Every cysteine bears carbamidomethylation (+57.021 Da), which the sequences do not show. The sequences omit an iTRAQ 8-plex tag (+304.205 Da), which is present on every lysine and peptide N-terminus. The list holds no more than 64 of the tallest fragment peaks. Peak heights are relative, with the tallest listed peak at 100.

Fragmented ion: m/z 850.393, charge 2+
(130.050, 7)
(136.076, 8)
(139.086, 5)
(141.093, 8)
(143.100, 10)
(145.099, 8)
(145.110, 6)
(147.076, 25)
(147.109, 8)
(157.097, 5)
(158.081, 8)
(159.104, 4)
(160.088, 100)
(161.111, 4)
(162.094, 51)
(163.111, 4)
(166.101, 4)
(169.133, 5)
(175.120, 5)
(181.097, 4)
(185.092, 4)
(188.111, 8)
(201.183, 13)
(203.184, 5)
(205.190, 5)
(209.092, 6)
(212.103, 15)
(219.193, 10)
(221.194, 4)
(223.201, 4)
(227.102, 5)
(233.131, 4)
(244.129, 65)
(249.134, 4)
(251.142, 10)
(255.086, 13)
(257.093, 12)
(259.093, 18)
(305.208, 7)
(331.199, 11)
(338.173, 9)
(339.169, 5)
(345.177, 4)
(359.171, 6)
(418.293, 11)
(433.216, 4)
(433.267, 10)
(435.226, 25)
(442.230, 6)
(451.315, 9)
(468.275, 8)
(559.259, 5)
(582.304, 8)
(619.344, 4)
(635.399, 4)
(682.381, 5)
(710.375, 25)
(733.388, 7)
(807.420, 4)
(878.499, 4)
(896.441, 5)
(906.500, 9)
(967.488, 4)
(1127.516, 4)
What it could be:
* QWNYACMPTPQ (confident)
Modifications: only the fixed ones
Molecular formula: C68[13C]7H110N19[15N]O21S2
Intensity explained: 24%
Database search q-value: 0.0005
Source protein: Dermatopontin (DPT, Q07507)
Residues: 72-82
Neutral mass: 1698.771 Da
Cleavage: one end was not made by the enzyme
Order not fixed by the main ion series: none
Matched peaks: 244.129 is y2; 147.076 is y1; 433.267 is b1; 136.076 is Imm-Y; 130.050 is y1-NH3; 733.388 is b3; 305.208 is tag ion; 442.230 is y4; 896.441 is b4; 227.102 is y2-NH3; 967.488 is b5; 1127.516 is b6; 619.344 is b2; 345.177 is y3

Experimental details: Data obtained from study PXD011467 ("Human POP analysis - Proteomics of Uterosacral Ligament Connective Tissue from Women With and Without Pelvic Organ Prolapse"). The sample was obtained from Homo sapiens. Sample conditions: material: uterosacral ligament connective tissue. Digest: trypsin. Recorded on Q Exactive.